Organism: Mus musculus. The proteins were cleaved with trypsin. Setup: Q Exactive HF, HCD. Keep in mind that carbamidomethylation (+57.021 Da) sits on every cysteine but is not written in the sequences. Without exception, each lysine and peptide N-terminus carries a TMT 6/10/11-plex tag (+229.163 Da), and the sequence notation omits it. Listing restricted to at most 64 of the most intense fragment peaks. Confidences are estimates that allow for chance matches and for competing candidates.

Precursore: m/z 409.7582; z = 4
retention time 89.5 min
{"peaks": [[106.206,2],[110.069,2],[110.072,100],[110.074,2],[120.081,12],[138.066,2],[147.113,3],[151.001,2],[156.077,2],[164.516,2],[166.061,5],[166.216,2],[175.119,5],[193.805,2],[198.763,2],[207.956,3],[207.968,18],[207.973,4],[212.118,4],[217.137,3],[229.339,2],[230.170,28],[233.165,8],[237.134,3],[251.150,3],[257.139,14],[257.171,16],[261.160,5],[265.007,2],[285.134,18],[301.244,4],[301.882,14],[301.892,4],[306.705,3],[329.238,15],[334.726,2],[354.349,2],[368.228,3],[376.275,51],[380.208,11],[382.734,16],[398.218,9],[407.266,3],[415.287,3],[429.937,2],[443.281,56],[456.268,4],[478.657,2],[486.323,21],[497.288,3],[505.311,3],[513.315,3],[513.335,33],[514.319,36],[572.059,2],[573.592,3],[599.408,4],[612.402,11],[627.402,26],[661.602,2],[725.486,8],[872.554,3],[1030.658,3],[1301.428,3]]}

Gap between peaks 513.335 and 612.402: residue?
Gap of 99.067 observed, consistent with residue mass 99.068 for valine (V).

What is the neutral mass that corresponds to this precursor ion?
It comes to 1635.004 Da, via (m/z − 1.00728) × 4.

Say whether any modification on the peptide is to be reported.
Modifications to report: none.

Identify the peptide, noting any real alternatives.
VNAIHFLVHK - 0.99

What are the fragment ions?
Imm-H = 110.07; Imm-F = 120.08; whole tag = 230.17; int. FL-28 = 233.17; int. VH = 237.13; int. IH = 251.15; int. HF-28 = 257.14; y2^2 = 257.17; int. FL = 261.16; int. HF = 285.13; a1 = 301.24; y3^2 = 306.71; b1 = 329.24; y1 = 376.28; b5^2 = 382.73; int. IHF = 398.22; a2 = 415.29; b2 = 443.28; b6^2 = 456.27; a3 = 486.32; b3-17 = 497.29; y6^2 = 505.31; y2 = 513.34; b3 = 514.32; a4 = 599.41; y3 = 612.40; b4 = 627.40; y4 = 725.49; y5 = 872.55

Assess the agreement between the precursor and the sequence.
The mass error is +0.7 ppm, as the calculated m/z is 409.7579.

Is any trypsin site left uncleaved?
It has none.

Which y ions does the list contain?
y1, y2, y3, y4, y5 and y6.

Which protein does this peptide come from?
Rho GTPase-activating protein 10 (Arhgap10, Q6Y5D8), residues 492 to 501.